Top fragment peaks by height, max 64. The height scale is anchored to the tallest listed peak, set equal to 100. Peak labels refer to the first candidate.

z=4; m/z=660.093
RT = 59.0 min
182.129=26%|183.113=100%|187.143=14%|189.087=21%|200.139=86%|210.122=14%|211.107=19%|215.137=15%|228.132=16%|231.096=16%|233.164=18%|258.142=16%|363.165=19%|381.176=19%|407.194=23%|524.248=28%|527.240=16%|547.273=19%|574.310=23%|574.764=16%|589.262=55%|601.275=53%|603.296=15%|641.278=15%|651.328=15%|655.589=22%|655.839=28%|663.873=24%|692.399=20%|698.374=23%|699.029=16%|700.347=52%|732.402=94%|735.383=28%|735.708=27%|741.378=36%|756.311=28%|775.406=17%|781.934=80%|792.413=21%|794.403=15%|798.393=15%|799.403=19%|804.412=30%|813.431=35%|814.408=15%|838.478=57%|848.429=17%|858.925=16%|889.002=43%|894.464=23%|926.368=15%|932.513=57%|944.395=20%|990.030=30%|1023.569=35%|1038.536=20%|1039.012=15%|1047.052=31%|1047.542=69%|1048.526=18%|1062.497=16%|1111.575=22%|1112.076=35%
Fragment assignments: 407.194 is y3 | 601.275 is y5 | 700.347 is y6 | 813.431 is y7 | 1023.569 is y9 | 663.873 is y11²⁺ | 732.402 is y12²⁺ | 781.934 is y13²⁺ | 838.478 is y14²⁺ | 889.002 is y15²⁺ | 932.513 is y16²⁺ | 990.030 is y17²⁺ | 1047.052 is y18²⁺ | 698.374 is y18³⁺ | 1111.575 is y19²⁺ | 741.378 is y19³⁺ | 228.132 is b2 | 1047.542 is b19²⁺ | 258.142 is y2-H2O | 210.122 is b2-H2O | 211.107 is b2-NH3 | 527.240 is b5-H2O | 756.311 is b7-H2O | 944.395 is b9-H2O | 1038.536 is b19-H2O²⁺ | 200.139 is a2 | 655.589 is parent-H2O⁴⁺ | 655.839 is parent-NH3⁴⁺ | 189.087 is ST internal | 231.096 is TE internal | 1112.076 is y19²⁺+i
Top candidate: QVSTENDSTLVHRFPLLVGHMEK - secure, 99%
Modified residues: none
Theoretical neutral mass: 2636.3381 Da
Intensity explained: 60%
Bond coverage: 16 of 22
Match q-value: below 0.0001
Protein match: E3 ubiquitin-protein ligase MYCBP2 (Mycbp2, Q7TPH6)
Residues: 1619-1641
Organism: Mus musculus

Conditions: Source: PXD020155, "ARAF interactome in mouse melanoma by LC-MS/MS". organism=Mus musculus. The study asks which proteins bind ARAF in NRAS-mutated mouse melanoma cells. Endogenous ARAF was immunoprecipitated from ARAF-only cells (BRAF and CRAF double knockout, 5 replicates) and from control cells with shRNA knockdown of ARAF (4 replicates). The immune complexes were compared by label-free quantitative LC-MS/MS. Sample details: strain: NRAS-mutated mouse melanoma cells; material: cultured melanoma cells; medium: HAM F-12 with 10% fetal bovine serum; extract: anti-ARAF immunoprecipitation, on-bead tryptic digest. Proteins were subjected to digestion with trypsin. Setup: Q Exactive HF-X, HCD.